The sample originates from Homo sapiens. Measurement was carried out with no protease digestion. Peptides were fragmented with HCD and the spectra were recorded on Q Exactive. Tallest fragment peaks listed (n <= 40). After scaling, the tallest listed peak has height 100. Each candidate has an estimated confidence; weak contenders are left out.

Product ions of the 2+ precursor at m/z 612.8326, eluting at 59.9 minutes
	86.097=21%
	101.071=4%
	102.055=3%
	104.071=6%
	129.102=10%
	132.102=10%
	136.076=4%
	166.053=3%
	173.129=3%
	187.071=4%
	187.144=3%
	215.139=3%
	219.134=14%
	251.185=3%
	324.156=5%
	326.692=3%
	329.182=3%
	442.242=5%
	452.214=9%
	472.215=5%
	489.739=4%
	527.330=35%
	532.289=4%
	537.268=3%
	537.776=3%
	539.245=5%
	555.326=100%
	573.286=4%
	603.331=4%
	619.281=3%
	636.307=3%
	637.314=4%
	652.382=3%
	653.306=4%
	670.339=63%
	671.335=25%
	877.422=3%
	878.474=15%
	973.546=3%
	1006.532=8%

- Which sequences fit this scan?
  REVGIPPEQSL
Chance of being right: 0.99

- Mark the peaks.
  555.326 b5
670.339 y6
527.330 a5
86.097 immonium L/I
878.474 b8
219.134 y2
132.102 y1
452.214 int. PPEQ
1006.532 b9
539.245 int. PPEQS
442.242 b4
324.156 int. PPE
101.071 immonium Q
573.286 y5
326.692 b6^2+
652.382 b6
102.055 immonium E
329.182 y3-H2O